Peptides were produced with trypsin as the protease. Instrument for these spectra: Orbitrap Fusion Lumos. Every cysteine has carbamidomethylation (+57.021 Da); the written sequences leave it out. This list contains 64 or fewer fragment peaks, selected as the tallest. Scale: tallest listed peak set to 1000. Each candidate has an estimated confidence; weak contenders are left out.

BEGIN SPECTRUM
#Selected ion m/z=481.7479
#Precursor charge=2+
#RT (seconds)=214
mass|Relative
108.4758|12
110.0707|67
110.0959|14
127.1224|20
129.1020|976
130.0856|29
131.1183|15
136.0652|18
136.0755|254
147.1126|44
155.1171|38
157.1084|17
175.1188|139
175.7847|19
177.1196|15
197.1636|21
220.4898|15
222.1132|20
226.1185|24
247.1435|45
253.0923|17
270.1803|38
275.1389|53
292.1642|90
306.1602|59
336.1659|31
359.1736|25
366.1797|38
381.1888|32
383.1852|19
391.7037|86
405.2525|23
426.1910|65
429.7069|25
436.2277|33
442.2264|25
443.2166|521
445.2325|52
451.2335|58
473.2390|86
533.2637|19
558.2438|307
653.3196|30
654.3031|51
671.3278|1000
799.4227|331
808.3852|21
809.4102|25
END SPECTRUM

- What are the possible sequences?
  - YKLDHMR (confident, 99%)

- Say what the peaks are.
    110.0707 imm(H)
  136.0755 imm(Y)
  157.1084 y1-H2O
  175.1188 y1
  253.0923 DH internal
  275.1389 b2-NH3
  292.1642 b2
  306.1602 y2
  336.1659 y5++
  391.7037 y6-NH3++
  405.2525 b3
  426.1910 y3-NH3
  443.2166 y3
  473.2390 prec-NH3++
  558.2438 y4
  653.3196 y5-H2O
  654.3031 y5-NH3
  671.3278 y5
  799.4227 y6

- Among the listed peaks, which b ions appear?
  b2 and b3.